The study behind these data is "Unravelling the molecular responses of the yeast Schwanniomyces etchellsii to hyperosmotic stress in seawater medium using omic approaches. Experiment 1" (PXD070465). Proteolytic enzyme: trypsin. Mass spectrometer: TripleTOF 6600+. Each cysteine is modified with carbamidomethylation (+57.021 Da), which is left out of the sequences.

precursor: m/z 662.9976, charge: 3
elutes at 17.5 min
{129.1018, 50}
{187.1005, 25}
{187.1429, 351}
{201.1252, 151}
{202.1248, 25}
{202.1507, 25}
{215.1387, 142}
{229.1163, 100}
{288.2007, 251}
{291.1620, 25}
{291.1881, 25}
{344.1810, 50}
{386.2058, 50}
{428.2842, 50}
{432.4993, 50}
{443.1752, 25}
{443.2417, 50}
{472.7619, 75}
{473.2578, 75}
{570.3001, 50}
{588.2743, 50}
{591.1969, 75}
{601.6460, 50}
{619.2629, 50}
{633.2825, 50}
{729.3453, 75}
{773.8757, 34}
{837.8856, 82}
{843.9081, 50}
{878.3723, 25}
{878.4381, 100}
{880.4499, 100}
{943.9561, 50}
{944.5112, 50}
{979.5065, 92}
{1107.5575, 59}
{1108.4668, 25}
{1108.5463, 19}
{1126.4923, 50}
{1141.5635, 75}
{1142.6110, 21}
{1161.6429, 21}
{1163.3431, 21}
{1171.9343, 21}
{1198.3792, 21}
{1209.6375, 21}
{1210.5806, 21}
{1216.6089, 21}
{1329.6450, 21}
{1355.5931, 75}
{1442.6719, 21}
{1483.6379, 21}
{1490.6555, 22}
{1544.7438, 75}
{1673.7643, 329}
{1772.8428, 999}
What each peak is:
- y1-H2O, 129.1018
- a2, 187.1429
- y4-H2O²⁺, 201.1252
- b2, 215.1387
- internal VE, 229.1163
- y3, 291.1620
- b4, 443.2417
- y13²⁺, 729.3453
- y8-NH3, 878.4381
- y14, 1544.7438
- y15, 1673.7643
- y16, 1772.8428
Match: TIVESGFDSRFDVDKSGK
Confidence in the match: 90%
PTMs: none
Elemental formula: C86H135N23O31
Calculated monoisotopic mass: 1985.9694 Da
Mass error: +0.8 ppm
Intensity explained: 54%
Backbone bonds with an ion: 5 of 17
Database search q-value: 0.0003
Observed mass: 1985.971 Da
Order taken from the database: T1-I2, G6-K15, S16-K18